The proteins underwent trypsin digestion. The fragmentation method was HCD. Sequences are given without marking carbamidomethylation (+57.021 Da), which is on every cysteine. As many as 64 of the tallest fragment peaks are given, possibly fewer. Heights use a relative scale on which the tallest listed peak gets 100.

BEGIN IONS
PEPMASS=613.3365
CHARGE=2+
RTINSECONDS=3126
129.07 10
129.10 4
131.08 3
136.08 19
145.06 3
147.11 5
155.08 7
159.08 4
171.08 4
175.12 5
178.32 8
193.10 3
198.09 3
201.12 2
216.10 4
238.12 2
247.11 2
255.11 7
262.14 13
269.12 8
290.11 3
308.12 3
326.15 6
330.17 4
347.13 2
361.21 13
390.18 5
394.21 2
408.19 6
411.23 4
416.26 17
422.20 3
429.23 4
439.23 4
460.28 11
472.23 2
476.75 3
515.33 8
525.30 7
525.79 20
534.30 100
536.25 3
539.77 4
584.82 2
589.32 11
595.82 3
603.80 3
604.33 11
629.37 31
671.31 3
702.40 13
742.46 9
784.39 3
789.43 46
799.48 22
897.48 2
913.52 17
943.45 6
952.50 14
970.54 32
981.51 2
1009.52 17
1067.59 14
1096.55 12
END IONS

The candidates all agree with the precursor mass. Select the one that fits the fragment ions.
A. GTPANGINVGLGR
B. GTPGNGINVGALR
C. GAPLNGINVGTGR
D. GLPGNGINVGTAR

B fits best. Count of matched b and y ions: 6 for A, 12 for B, 3 for C and 3 for D.

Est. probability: 0.99
Fragment matches: 175.12: y1, 416.26: y4, 515.33: y5, 629.37: y6, 742.46: y7, 799.48: y8, 913.52: y9, 970.54: y10, 1067.59: y11, 534.30: y11 2+, 584.82: y12 2+, 159.08: b2, 525.79: y11-NH3 2+, 238.12: b3-H2O, 131.08: a2, 604.33: prec-H2O 2+, 155.08: int. PG, 269.12: int. PGN, 326.15: int. PGNG, 439.23: int. PGNGI
Likely interfering peptide: GASGYSLEVVDK (2+), giving 129.07: b2, 147.11: y1, 216.10: b3, 262.14: y2, 361.21: y3, 460.28: y4, 589.32: y5, 702.40: y6, 789.43: y7, 952.50: y8, 1009.52: y9, 1096.55: y10